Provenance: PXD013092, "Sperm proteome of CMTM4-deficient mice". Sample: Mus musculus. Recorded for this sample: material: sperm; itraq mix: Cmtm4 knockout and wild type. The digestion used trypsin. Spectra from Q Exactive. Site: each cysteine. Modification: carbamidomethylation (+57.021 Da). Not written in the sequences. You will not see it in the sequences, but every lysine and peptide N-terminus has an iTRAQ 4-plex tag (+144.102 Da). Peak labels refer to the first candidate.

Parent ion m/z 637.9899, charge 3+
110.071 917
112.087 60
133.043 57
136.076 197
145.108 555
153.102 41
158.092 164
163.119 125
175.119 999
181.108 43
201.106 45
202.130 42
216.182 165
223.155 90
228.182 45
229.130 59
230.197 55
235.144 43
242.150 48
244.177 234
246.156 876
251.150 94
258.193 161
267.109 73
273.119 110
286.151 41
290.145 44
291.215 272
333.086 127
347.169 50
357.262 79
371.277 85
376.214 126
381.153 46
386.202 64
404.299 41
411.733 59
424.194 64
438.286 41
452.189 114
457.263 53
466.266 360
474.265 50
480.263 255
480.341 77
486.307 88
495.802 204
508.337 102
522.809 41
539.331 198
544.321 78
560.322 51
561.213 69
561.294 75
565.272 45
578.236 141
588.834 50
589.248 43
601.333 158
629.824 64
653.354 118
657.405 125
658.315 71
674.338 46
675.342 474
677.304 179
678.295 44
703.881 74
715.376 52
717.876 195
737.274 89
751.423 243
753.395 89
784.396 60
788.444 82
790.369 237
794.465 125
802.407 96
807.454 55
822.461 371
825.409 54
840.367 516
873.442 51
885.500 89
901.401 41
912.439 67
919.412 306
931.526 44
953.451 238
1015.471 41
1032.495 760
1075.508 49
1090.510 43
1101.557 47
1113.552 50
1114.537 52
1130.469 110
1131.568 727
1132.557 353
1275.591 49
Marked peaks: H immonium 110.071; R-NH3 immonium 112.087; C(cam) immonium 133.043; Y immonium 136.076; whole tag 145.108; y1-NH3 158.092; y1 175.119; y2-NH3 229.130; a1 230.197; y2 246.156; b1 258.193; internal CGD 333.086; b2 371.277; b6²⁺ 376.214; internal HEGG 381.153; b7²⁺ 411.733; b8²⁺ 480.263; a3 480.341; b3 508.337; y5-NH3 561.213; y5 578.236; y6 677.304; b6 751.423; a7 794.465; b7 822.461; y7 840.367; y8 953.451; y9 1090.510; y12 1275.591
Rank 1: LIHEGGAHIYVCGDAR (confidence 99%)
Elemental formula: C80[13C]3H130N25[15N]O24S
Theoretical neutral mass: 1910.9543 Da
Error: -3.4 ppm
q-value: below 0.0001
Protein match: NADPH--cytochrome P450 reductase (Por, P37040)
Order taken from the database: C12-D14